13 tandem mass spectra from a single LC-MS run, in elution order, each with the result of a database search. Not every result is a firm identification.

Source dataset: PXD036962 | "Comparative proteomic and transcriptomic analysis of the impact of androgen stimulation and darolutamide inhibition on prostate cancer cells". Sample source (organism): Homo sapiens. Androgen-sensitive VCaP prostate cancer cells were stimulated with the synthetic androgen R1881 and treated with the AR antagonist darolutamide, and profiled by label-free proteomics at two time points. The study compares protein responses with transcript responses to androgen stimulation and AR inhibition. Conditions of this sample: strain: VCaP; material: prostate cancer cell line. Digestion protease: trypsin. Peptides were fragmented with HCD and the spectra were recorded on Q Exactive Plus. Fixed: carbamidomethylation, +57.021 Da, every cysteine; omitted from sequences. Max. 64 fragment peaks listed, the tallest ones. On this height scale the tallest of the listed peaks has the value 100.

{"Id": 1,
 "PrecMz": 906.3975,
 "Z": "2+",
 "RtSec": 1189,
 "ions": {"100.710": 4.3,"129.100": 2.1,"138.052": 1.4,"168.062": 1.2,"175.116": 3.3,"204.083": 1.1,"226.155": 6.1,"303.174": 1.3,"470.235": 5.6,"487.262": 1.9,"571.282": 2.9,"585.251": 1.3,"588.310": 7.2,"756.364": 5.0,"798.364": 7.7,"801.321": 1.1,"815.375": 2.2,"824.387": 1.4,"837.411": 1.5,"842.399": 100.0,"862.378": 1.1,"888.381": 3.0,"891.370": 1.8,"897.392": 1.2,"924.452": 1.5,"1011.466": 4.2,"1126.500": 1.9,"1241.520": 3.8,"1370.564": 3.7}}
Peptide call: [Formyl]-STPKEDDSSASTSQSTR [more likely than not]
Interpreted peaks: 175.116 [y1+], 571.282 [b5+], 798.364 [y15++], 801.321 [b7+], 837.411 [y8+], 897.392 [precursor-H2O++], 924.452 [y9+], 1011.466 [y10+], 1126.500 [y11+], 1241.520 [y12+], 1370.564 [y13+]

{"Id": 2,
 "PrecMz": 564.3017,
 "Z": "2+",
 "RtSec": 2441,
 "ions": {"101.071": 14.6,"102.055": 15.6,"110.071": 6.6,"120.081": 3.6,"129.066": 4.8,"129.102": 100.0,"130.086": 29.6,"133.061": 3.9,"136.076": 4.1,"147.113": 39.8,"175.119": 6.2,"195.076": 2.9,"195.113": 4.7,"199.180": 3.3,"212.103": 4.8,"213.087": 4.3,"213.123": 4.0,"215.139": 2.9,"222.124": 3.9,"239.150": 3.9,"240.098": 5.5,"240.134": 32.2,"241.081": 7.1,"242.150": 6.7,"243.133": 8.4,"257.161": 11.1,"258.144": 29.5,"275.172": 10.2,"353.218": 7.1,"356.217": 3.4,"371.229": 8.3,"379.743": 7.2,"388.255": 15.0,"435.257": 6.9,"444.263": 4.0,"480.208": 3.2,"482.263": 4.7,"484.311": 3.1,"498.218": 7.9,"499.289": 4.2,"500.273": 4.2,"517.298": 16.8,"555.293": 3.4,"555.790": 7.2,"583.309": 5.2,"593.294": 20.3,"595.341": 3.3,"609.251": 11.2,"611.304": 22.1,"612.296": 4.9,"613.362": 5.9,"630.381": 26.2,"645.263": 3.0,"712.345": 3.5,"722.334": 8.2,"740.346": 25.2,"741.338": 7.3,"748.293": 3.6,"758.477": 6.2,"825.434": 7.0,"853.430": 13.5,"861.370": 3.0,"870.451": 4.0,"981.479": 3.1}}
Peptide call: EEE[Dehydrated]KLELQK [less likely]; EE[Dehydrated]EKLELQK [less likely]; E[Dehydrated]EEKLELQK [less likely]
Positional isomers that this scan does not fully resolve.
Source protein: U5 small nuclear ribonucleoprotein 200 kDa helicase (SNRNP200, O75643) | Species: Homo sapiens
Interpreted peaks for the leading candidate: 101.071 [imm. Q], 102.055 [a1+], 129.102 [y1-H2O+], 130.086 [y1-NH3+], 147.113 [y1+], 215.139 [LE-CO internal], 222.124 [E[Dehydrated]K-H2O internal], 240.134 [E[Dehydrated]K internal], 241.081 [b2-H2O+], 242.150 [LQ internal], 243.133 [LE internal], 257.161 [y2-H2O+], 258.144 [y2-NH3+], 275.172 [y2+], 353.218 [E[Dehydrated]KL internal], 356.217 [LEL internal], 371.229 [y3-NH3+], 379.743 [y6++], 388.255 [y3+], 435.257 [y7++], 480.208 [b4-H2O+], 482.263 [EE[Dehydrated]KL internal], 484.311 [KLEL internal], 498.218 [b4+], 499.289 [y4-H2O+], 500.273 [y4-NH3+], 517.298 [y4+], 555.293 [precursor-H2O++], 555.790 [precursor-NH3++], 583.309 [a5+], 593.294 [b5-H2O+], 611.304 [b5+], 630.381 [y5+], 722.334 [b6-H2O+], 740.346 [b6+], 758.477 [y6+], 825.434 [a7+], 853.430 [b7+]

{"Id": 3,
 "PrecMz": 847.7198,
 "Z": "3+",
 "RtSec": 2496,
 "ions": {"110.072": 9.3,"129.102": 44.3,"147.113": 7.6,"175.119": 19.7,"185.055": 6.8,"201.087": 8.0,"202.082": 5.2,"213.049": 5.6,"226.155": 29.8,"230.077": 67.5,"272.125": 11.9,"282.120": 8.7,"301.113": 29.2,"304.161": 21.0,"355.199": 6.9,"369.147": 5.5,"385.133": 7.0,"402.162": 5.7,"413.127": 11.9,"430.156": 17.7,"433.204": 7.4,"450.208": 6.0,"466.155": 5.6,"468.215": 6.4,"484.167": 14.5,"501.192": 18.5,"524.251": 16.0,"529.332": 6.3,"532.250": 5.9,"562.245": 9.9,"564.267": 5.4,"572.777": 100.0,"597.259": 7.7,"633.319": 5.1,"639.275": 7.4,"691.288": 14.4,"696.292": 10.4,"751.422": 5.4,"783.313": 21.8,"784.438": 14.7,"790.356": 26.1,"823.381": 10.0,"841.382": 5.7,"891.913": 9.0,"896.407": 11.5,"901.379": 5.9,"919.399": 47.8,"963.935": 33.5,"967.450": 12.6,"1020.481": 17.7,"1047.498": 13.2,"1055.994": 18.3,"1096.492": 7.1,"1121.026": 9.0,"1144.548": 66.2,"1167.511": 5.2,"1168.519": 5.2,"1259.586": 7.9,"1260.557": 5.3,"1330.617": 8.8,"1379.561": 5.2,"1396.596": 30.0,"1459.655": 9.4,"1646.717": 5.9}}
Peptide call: DNAEAISGHSVEADPKEVEEEER at M+1 [almost certain]
Cleavages seen: 18 of 22 | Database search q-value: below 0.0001 | Source protein: Biorientation of chromosomes in cell division protein 1-like 1 (BOD1L1, Q8NFC6) | Species: Homo sapiens
Interpreted peaks: 110.072 [imm. H], 175.119 [y1+], 201.087 [AE internal], 202.082 [a2+], 213.049 [b2-NH3+], 226.155 [PK internal], 230.077 [b2+], 272.125 [AEA internal], 282.120 [SGH internal], 301.113 [b3+], 304.161 [y2+], 355.199 [PKE internal], 402.162 [a4+], 413.127 [b4-NH3+], 430.156 [b4+], 433.204 [y3+], 484.167 [b5-NH3+], 501.192 [b5+], 524.251 [y8++], 562.245 [y4+], 564.267 [y9-NH3++], 572.777 [y9++], 691.288 [y5+], 790.356 [y6+], 823.381 [y14++], 841.382 [precursor-H2O+++], 891.913 [y15++], 919.399 [y7+], 963.935 [y17++], 1020.481 [y18++], 1047.498 [y8+], 1055.994 [y19++], 1144.548 [y9+], 1330.617 [y11+], 1379.561 [b14-NH3+], 1396.596 [b14+], 1459.655 [y12+]

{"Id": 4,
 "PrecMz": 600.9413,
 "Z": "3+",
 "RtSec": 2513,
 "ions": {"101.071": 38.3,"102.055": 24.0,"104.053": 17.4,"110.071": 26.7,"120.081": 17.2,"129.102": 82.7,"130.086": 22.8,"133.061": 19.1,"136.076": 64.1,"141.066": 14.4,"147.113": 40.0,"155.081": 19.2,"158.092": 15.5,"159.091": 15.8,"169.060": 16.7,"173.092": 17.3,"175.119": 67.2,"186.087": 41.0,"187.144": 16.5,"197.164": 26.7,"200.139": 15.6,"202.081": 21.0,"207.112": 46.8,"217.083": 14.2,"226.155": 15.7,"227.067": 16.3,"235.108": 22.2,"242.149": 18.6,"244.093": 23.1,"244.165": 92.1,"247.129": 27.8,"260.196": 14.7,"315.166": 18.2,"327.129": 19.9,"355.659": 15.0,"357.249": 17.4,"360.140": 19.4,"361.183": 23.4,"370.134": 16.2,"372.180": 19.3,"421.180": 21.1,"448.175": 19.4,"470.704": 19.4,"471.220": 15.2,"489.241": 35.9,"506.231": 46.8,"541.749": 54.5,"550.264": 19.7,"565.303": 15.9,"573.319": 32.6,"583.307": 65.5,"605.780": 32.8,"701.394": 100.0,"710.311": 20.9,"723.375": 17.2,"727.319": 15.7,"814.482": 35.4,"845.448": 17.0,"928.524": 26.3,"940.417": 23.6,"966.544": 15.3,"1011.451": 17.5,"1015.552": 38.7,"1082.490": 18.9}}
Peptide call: KEDAEHMVAAQQDTLD [almost certain]
Precursor mass error: +1.4 ppm | Cleavages seen: 8 of 15 | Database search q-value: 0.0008 | Source protein: Brefeldin A-inhibited guanine nucleotide-exchange protein 2 (ARFGEF2, Q9Y6D5) | Species: Homo sapiens
Interpreted peaks: 101.071 [imm. Q], 102.055 [imm. E], 104.053 [imm. M], 110.071 [imm. H], 247.129 [y2+], 355.659 [b6++], 421.180 [b7++], 506.231 [b9++], 541.749 [b10++], 605.780 [b11++], 710.311 [b6+], 727.319 [b13++], 940.417 [b8+], 1011.451 [b9+], 1082.490 [b10+]

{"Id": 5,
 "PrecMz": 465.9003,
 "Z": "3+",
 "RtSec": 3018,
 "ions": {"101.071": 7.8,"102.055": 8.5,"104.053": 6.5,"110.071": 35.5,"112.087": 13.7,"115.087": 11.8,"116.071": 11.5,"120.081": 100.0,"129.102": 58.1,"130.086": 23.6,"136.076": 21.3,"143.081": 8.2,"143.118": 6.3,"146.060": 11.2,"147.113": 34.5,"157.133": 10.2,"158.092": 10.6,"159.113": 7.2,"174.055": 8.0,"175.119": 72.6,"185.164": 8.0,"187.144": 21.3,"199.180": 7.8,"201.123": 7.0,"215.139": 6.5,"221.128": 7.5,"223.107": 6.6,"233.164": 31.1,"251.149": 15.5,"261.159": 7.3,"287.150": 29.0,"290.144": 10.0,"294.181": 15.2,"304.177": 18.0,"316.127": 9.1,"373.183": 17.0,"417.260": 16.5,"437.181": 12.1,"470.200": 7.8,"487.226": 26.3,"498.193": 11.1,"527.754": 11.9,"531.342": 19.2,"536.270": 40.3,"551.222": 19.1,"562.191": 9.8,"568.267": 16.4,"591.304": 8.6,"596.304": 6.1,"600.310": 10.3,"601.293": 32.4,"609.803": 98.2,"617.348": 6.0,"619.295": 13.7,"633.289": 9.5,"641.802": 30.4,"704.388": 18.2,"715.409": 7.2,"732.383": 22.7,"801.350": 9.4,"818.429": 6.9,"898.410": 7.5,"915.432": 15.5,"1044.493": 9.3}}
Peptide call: LFRPW[Dioxidation]LNM[Oxidation]DR [highly likely]
Precursor mass error: +1.8 ppm | Cleavages seen: 8 of 9 | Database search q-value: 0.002 | Source protein: Branched-chain-amino-acid aminotransferase, mitochondrial (BCAT2, O15382) | Species: Homo sapiens
Interpreted peaks: 104.053 [imm. M], 112.087 [imm. R-NH3], 120.081 [imm. F], 158.092 [y1-NH3+], 175.119 [y1+], 233.164 [a2+], 261.159 [b2+], 290.144 [y2+], 373.183 [y3-CH4SO+], 417.260 [b3+], 437.181 [y3+], 487.226 [y4-CH4SO+], 536.270 [y8-CH4SO++], 551.222 [y4+], 568.267 [y8++], 600.310 [y5-CH4SO+], 609.803 [y9-CH4SO++], 619.295 [FRPW[Dioxidation] internal], 633.289 [y9-NH3++], 641.802 [y9++], 704.388 [a5+], 732.383 [b5+], 915.432 [y7-CH4SO+]

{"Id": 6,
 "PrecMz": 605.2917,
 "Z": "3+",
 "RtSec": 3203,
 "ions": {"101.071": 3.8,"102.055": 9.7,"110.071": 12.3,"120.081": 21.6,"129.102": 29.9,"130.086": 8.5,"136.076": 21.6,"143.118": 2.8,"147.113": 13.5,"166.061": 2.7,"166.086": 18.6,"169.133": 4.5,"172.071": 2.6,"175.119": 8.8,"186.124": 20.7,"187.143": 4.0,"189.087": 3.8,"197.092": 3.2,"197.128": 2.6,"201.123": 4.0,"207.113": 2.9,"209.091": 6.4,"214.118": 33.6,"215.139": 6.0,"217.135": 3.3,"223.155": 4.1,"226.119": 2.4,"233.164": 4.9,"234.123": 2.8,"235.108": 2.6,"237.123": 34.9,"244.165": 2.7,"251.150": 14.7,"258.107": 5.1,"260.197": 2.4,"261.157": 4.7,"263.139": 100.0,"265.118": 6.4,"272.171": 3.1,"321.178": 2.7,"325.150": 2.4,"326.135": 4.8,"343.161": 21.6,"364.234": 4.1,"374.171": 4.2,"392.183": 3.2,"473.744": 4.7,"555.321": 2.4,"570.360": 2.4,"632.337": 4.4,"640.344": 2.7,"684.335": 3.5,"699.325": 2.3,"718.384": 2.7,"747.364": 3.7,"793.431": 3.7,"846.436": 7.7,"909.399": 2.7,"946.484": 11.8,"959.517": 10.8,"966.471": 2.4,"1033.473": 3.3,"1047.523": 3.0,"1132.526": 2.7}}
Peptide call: HLQQ[Deamidated]GSESPMMIGELR [less likely]; HLQ[Deamidated]QGSESPMMIGELR [less likely]
Positional isomers that this scan does not fully resolve.
Interpreted peaks for the leading candidate: 101.071 [imm. Q], 102.055 [imm. E], 110.071 [imm. H], 175.119 [y1+], 223.155 [a2+], 251.150 [b2+], 473.744 [y8++], 699.325 [b13++], 718.384 [y6+], 946.484 [y8+]

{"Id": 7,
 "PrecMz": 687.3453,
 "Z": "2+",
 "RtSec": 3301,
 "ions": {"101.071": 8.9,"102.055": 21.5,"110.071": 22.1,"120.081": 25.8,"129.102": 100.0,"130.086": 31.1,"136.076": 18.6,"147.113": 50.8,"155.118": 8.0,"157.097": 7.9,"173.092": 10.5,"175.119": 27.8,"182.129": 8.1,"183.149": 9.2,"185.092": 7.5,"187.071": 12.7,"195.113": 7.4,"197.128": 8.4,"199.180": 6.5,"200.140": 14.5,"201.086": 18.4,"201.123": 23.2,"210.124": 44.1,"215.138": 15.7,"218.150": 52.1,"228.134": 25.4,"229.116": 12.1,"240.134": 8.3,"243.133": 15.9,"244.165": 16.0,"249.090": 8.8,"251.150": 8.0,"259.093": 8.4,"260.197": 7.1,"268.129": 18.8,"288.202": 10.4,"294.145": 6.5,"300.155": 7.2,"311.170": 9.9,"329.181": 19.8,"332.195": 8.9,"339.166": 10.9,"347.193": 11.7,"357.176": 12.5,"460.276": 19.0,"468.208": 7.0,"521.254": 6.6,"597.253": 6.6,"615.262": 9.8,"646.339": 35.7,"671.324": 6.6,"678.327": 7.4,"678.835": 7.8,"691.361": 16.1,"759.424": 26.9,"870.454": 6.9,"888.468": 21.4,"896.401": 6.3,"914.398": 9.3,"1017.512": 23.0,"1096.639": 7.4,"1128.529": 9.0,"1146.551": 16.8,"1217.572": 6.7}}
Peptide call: [Formyl]-KAEEELGELEAK [highly likely]
Precursor mass error: +2.8 ppm | Cleavages seen: 10 of 11 | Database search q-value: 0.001 | Source protein: Structural maintenance of chromosomes protein 3 (SMC3, Q9UQE7) | Species: Homo sapiens
Interpreted peaks: 102.055 [imm. E], 129.102 [a1+], 130.086 [y1-NH3+], 147.113 [y1+], 157.097 [b1+], 173.092 [AE-CO internal], 187.071 [GE internal], 200.140 [a2+], 201.086 [AE internal], 201.123 [y2-NH3+], 210.124 [b2-H2O+], 215.138 [EL-CO internal], 218.150 [y2+], 228.134 [b2+], 243.133 [EL internal], 259.093 [EE internal], 300.155 [ELG internal], 329.181 [a3+], 339.166 [b3-H2O+], 347.193 [y3+], 357.176 [b3+], 460.276 [y4+], 468.208 [b4-H2O+], 597.253 [b5-H2O+], 615.262 [b5+], 646.339 [y6+], 678.835 [precursor-NH3++], 759.424 [y7+], 870.454 [y8-H2O+], 888.468 [y8+], 896.401 [b8-H2O+], 1017.512 [y9+], 1146.551 [y10+]

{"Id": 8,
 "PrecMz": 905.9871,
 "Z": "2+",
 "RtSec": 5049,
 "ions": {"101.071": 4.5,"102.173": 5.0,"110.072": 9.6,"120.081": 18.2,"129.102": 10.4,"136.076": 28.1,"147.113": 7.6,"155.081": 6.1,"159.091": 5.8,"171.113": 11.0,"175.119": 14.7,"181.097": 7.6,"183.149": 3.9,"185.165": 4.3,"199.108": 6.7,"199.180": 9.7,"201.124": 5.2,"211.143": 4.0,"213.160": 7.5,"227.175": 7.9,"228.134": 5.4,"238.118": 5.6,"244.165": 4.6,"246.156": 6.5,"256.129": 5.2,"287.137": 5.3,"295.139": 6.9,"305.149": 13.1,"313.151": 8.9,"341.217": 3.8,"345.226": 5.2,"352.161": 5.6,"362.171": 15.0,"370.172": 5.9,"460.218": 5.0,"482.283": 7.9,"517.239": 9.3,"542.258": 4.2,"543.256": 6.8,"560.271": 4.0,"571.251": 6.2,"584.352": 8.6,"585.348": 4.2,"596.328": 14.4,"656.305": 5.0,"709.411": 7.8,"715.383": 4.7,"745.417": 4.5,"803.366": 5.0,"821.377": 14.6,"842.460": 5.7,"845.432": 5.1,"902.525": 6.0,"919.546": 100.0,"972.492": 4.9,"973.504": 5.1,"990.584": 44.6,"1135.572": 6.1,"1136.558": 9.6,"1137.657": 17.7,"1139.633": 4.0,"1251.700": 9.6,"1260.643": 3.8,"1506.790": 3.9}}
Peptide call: [Formyl]-LYGPTNFAPIINHVAR [highly likely]
Precursor mass error: +3.9 ppm | Cleavages seen: 12 of 15 | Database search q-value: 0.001 | Source protein: Copine-1 (CPNE1, Q99829) | Species: Homo sapiens
Interpreted peaks: 110.072 [imm. H], 120.081 [imm. F], 136.076 [imm. Y], 155.081 [GP internal], 171.113 [VA internal], 175.119 [y1+], 181.097 [PT-H2O internal], 183.149 [PI-CO internal], 199.108 [PT internal], 199.180 [II-CO internal], 211.143 [PI internal], 227.175 [II internal], 228.134 [IN internal], 238.118 [GPT-H2O internal], 246.156 [y2+], 256.129 [GPT internal], 287.137 [b2-H2O+], 295.139 [PTN-H2O internal], 305.149 [b2+], 313.151 [PTN internal], 341.217 [IIN internal], 345.226 [y3+], 362.171 [b3+], 370.172 [GPTN internal], 460.218 [PTNF internal], 482.283 [y4+], 542.258 [b5-H2O+], 560.271 [b5+], 596.328 [y5+], 656.305 [b6-H2O+], 709.411 [y6+], 803.366 [b7-H2O+], 821.377 [b7+], 902.525 [y8-NH3+], 919.546 [y8+], 990.584 [y9+], 1137.657 [y10+], 1251.700 [y11+]

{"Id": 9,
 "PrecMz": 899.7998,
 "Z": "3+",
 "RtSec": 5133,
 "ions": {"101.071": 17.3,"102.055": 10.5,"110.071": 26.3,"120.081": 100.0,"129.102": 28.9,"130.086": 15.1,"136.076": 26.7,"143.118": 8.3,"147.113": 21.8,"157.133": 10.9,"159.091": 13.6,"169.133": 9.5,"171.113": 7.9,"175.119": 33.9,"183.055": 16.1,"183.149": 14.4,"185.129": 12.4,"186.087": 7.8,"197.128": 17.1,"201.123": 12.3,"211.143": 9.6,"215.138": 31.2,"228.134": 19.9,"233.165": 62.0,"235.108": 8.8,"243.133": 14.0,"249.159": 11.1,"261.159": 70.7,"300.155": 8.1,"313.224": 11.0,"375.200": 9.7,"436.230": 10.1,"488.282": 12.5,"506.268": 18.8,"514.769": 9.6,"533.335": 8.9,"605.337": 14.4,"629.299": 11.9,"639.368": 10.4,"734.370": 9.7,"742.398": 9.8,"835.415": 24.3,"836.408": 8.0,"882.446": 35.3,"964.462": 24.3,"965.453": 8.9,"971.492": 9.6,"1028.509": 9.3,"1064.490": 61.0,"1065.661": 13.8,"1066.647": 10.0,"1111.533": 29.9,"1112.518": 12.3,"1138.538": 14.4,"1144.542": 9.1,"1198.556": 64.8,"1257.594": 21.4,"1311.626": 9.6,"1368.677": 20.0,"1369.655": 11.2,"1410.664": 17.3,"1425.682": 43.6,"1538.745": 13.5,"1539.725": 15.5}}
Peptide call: none found

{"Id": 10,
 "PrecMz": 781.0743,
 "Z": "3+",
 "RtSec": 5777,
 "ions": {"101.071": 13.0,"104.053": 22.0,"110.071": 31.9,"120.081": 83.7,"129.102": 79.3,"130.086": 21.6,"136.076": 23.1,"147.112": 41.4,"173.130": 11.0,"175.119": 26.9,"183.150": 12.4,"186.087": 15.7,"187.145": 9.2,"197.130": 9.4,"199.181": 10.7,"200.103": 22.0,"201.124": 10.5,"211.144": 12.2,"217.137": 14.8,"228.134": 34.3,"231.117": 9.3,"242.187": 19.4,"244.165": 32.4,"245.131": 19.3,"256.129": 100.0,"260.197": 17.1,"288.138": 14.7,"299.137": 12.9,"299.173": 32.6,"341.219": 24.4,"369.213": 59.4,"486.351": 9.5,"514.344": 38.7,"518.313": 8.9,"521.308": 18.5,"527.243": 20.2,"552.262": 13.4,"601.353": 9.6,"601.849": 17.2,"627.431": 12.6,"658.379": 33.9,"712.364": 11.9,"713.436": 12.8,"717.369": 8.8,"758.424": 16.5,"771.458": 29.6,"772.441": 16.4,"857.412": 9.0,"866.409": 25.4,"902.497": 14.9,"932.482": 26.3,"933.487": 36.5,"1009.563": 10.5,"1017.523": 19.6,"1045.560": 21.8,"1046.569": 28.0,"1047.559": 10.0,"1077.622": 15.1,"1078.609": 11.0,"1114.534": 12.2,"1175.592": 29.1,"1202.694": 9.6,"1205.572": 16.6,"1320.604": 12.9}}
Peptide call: [Formyl]-NLILKPGGSLDGMDMLHNFLK [highly likely]
Precursor mass error: +1.7 ppm | Cleavages seen: 12 of 20 | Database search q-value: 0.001 | Source protein: Neurolysin, mitochondrial (NLN, Q9BYT8) | Species: Homo sapiens
Interpreted peaks: 104.053 [imm. M], 110.071 [imm. H], 120.081 [imm. F], 129.102 [y1-H2O+], 130.086 [y1-NH3+], 147.112 [y1+], 173.130 [SL-CO internal], 201.124 [SL internal], 217.137 [ML-CO internal], 228.134 [a2+], 242.187 [y2-H2O+], 245.131 [ML internal], 256.129 [b2+], 260.197 [y2+], 299.137 [PGGS internal], 341.219 [a3+], 369.213 [b3+], 521.308 [y4+], 527.243 [PGGSLD internal], 658.379 [y5+], 771.458 [y6+], 857.412 [y16-H2O++], 866.409 [y16++], 902.497 [y7+], 1017.523 [y8+], 1205.572 [y10+], 1320.604 [y11+]

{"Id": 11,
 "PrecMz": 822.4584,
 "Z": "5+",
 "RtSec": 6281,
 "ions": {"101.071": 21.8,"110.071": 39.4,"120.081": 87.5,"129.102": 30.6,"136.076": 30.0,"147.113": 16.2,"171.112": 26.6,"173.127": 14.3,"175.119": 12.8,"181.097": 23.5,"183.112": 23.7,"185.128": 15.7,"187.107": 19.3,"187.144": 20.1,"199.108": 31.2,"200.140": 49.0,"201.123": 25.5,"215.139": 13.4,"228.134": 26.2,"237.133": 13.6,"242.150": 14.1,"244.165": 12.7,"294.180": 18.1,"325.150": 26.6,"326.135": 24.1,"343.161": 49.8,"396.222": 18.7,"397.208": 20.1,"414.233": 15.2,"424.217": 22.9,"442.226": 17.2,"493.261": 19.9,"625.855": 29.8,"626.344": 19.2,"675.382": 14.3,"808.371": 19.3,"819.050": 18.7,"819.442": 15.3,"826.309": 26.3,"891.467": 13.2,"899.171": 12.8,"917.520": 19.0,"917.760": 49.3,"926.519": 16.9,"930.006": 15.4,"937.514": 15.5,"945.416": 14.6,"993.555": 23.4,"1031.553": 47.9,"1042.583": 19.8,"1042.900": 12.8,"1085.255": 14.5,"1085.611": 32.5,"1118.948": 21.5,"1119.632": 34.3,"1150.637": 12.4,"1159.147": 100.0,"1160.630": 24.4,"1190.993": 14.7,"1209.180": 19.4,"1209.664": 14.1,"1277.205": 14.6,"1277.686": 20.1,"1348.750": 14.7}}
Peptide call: QVDVPTLTGAFGILAAHVPTLQVLRPGLVVVHAEDGTTSK at M+1 [highly likely]
Cleavages seen: 14 of 39 | Source protein: ATP synthase F(1) complex subunit delta, mitochondrial (ATP5F1D, P30049) | Species: Homo sapiens
Interpreted peaks: 101.071 [a1+], 110.071 [imm. H], 120.081 [imm. F], 129.102 [y1-H2O+], 147.113 [y1+], 171.112 [GI internal], 181.097 [PT-H2O internal], 185.128 [LA internal], 187.144 [TL-CO internal], 199.108 [PT internal], 200.140 [a2+], 215.139 [TL internal], 228.134 [b2+], 237.133 [HV internal], 242.150 [LQ internal], 325.150 [b3-H2O+], 326.135 [b3-NH3+], 343.161 [b3+], 414.233 [a4+], 424.217 [b4-H2O+], 442.226 [b4+], 493.261 [y5+], 808.371 [y8+], 899.171 [b26+++], 945.416 [y9+], 993.555 [y29+++], 1042.583 [y30+++], 1085.255 [y32+++], 1118.948 [y33+++], 1150.637 [y22-NH3++], 1159.147 [y22++], 1277.205 [y24++]

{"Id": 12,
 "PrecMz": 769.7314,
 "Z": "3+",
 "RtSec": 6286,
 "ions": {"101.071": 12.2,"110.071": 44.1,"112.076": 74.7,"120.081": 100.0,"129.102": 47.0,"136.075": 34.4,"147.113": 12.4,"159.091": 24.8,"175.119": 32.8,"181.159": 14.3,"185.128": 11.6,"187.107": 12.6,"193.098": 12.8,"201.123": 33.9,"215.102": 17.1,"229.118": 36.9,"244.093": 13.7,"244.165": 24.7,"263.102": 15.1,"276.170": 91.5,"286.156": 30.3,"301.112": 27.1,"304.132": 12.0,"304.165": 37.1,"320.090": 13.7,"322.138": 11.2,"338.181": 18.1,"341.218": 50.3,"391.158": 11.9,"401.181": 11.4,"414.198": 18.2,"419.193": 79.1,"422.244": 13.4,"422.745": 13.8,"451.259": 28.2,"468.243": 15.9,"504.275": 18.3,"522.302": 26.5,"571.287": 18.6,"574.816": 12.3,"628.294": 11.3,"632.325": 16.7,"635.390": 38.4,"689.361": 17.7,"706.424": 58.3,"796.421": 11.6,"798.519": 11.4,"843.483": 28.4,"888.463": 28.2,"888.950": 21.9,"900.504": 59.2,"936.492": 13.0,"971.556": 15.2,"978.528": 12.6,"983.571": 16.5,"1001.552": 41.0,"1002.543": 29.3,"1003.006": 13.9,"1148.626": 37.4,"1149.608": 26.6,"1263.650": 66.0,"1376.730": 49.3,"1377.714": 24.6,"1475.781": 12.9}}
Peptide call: [Formyl]-KFDLGQDVIDFTGHALALYR [more likely than not]; K[Formyl]FDLGQDVIDFTGHALALYR [less likely]
Positional isomers that this scan does not fully resolve.
Interpreted peaks for the leading candidate: 101.071 [imm. Q], 110.071 [imm. H], 120.081 [imm. F], 129.102 [a1+], 136.075 [imm. Y], 175.119 [y1+], 185.128 [AL internal], 187.107 [DV-CO internal], 201.123 [DL-CO internal], 215.102 [DV internal], 229.118 [DL internal], 244.093 [QD internal], 263.102 [FD internal], 276.170 [a2+], 286.156 [b2-H2O+], 301.112 [GQD internal], 304.165 [b2+], 338.181 [y2+], 401.181 [b3-H2O+], 414.198 [DLGQ internal], 419.193 [b3+], 422.244 [y7++], 422.745 [y7++ isotope], 451.259 [y3+], 522.302 [y4+], 571.287 [b5-H2O+], 574.816 [y10++], 632.325 [y11++], 635.390 [y5+], 706.424 [y6+], 843.483 [y7+], 888.463 [y16++], 900.504 [y8+], 936.492 [y17-NH3++], 1001.552 [y9+], 1148.626 [y10+], 1263.650 [y11+], 1376.730 [y12+], 1475.781 [y13+]

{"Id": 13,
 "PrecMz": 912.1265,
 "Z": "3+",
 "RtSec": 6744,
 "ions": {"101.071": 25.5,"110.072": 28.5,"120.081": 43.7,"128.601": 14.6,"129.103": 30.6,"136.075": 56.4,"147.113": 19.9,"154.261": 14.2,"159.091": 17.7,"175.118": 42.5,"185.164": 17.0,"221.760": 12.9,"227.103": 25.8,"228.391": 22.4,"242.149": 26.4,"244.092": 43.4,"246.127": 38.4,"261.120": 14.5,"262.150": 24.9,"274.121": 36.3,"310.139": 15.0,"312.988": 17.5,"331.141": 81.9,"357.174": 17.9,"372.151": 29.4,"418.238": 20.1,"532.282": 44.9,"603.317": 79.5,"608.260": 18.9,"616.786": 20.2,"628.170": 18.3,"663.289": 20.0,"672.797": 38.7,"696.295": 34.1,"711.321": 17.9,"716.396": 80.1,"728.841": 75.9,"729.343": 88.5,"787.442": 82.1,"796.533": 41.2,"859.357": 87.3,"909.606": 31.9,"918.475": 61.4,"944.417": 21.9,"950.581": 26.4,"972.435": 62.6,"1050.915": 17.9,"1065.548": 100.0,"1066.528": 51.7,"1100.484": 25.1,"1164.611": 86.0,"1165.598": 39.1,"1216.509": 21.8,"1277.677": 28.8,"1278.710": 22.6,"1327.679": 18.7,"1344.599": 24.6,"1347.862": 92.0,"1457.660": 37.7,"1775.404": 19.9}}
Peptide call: HGGTVDEYLQDQLIVFMALANGVSR at M+1 [about even]; HGGTVDEYLQ[Deamidated]DQLIVFMALANGVSR [less likely]; HGGTVDEYLQDQ[Deamidated]LIVFMALANGVSR [less likely]
Source protein: RNA 3'-terminal phosphate cyclase (RTCA, O00442) | Species: Homo sapiens
Interpreted peaks for the leading candidate: 101.071 [imm. Q], 110.072 [imm. H], 120.081 [imm. F], 136.075 [imm. Y], 175.118 [y1+], 242.149 [LQ internal], 244.092 [QD internal], 262.150 [y2+], 357.174 [LQD internal], 372.151 [QDQ internal], 418.238 [y4+], 532.282 [y5+], 603.317 [y6+], 608.260 [b11++], 663.289 [b12-H2O++], 696.295 [b7+], 716.396 [y7+], 728.841 [b13++], 729.343 [b13++ isotope], 787.442 [y8+], 859.357 [b8+], 918.475 [y9+], 972.435 [b9+], 1065.548 [y10+], 1100.484 [b10+], 1164.611 [y11+], 1277.677 [y12+]